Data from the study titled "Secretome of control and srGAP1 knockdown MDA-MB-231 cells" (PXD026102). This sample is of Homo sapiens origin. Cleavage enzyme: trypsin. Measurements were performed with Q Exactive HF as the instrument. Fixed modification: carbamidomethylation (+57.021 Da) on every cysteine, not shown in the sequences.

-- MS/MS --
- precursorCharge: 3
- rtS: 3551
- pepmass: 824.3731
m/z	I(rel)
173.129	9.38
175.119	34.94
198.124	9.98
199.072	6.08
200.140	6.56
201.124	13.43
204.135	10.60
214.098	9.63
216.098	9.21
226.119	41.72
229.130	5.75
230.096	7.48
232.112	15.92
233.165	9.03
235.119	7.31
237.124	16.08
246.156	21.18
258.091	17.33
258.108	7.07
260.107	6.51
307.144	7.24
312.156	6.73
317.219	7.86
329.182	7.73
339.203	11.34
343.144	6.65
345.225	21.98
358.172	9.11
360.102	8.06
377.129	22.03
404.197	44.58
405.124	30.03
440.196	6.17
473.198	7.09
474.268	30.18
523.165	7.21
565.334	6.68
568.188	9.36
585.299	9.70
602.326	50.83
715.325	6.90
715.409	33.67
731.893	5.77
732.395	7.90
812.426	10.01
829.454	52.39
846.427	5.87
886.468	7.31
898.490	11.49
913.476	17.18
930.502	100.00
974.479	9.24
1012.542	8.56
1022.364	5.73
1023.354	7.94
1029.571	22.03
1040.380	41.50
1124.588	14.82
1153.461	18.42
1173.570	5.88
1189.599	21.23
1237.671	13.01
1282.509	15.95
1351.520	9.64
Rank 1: CN[Ammonia-loss]FYDNKDLECVTNLQEVAR (fair, 65%) or CNFYDN[Ammonia-loss]KDLECVTNLQEVAR (speculative, 5%)
Neutral mass: 2470.097 Da
Peak identities, assuming the first: 173.129: VT-28 internal, 175.119: y1, 201.124: VT internal, 216.098: TN internal, 229.130: y2-17, 232.112: CV-28 internal, 246.156: y2, 258.108: QE internal, 260.107: CV internal, 329.182: TNL internal, 345.225: y3, 358.172: DNK internal, 377.129: a3, 405.124: b3, 473.198: DNKD internal, 474.268: y4, 568.188: b4, 585.299: y5-17, 602.326: y5, 715.409: y6, 812.426: y7-17, 829.454: y7, 913.476: y8-17, 930.502: y8, 1012.542: y9-17, 1022.364: b8-18, 1023.354: b8-17, 1029.571: y9, 1040.380: b8, 1153.461: b9, 1189.599: y10, 1282.509: b10